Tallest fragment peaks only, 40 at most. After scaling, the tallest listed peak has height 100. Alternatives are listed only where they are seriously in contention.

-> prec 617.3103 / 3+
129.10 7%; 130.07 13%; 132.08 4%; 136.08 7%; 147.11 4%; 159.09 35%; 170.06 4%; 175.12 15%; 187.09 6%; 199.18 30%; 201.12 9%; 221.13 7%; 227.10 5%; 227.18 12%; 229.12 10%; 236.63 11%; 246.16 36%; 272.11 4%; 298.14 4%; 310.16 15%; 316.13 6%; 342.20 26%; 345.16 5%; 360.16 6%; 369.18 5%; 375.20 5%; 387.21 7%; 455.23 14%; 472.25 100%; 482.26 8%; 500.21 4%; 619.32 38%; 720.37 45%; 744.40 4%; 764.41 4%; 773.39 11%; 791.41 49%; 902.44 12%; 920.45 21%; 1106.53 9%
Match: LLDLMSAWEATFPEAR, almost certain
Elemental formula: C84H128N20O25S | Intensity explained: 85% | Backbone bonds with an ion: 11 of 15 | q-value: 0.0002 | Organism: Sordaria macrospora | Order not shown by the fragments: L4-A7
Marked peaks:
159.09: imm. W
175.12: y1
199.18: a2
201.12: internal LD-CO
227.10: internal PE
227.18: b2
229.12: internal LD
236.63: y4^2+
246.16: y2
298.14: internal PEA
316.13: internal WE
342.20: b3
345.16: internal SAW
360.16: internal DLM
375.20: y3
387.21: y7-H2O^2+
455.23: y4-NH3
472.25: y4
619.32: y5
720.37: y6
744.40: b7
773.39: y7-H2O
791.41: y7
902.44: y8-H2O
920.45: y8
1106.53: y9

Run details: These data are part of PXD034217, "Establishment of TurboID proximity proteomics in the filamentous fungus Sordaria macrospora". Sample from Sordaria macrospora. Recorded for this sample: material: mycelium; medium: Sordaria Westergaard's medium with 50 nM biotin and 40 mg/L arginine; time: 4 days growth; treatment: biotin boost 10 µM, 30 min; extract: biotin affinity purification (Strep-Tactin). The peptides result from digestion with trypsin. MS used: Q Exactive HF. Processing: isotope clusters collapsed and converted to charge 1; other peaks left as measured.